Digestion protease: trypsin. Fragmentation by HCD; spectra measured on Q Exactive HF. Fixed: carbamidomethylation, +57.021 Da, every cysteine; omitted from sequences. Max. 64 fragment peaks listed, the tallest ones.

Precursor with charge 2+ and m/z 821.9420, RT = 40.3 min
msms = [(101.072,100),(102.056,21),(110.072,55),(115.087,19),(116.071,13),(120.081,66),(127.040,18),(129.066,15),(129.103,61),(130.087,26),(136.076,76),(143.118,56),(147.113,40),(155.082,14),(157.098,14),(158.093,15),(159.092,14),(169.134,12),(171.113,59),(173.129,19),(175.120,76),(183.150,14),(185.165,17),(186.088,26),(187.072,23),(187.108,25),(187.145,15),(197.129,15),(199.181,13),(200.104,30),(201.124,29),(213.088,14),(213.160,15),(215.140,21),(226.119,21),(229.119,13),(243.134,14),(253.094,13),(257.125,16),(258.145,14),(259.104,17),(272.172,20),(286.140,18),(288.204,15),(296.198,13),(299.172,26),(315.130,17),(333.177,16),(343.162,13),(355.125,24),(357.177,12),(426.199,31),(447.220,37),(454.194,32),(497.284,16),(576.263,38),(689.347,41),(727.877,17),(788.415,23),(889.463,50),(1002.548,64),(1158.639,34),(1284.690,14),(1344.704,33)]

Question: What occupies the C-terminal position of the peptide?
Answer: Lysine, written K.

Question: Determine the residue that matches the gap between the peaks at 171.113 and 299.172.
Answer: Observed 128.059, residue mass 128.059, matched to glutamine (Q).

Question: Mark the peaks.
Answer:
y(1): 147.113
y(3): 333.177
y(4): 447.220
y(5): 576.263
y(6): 689.347
y(7): 788.415
y(8): 889.463
y(9): 1002.548
y(11): 1158.639
y(13): 1344.704
b(2): 171.113
b(3): 299.172
y(1)-18: 129.103
y(1)-17: 130.087
y(2)-18: 258.145
y(14)-18^2: 727.877
a(2): 143.118
internal AQG: 257.125
internal EGV: 286.140
internal QGE: 315.130
internal GEGV: 343.162
internal IEN: 357.177
imm Q: 101.072
imm E: 102.056

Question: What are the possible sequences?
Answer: VAQGEGVLTVIENGEK
Conf.: secure

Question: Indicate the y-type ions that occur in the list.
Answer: y1, y3, y4, y5, y6, y7, y8, y9, y11 and y13.

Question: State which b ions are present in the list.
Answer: b2 and b3.

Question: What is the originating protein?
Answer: Storage protein (Gbl1, Q7DMU0, Triticum aestivum), residues 246 to 261 (shared; other genes: 5).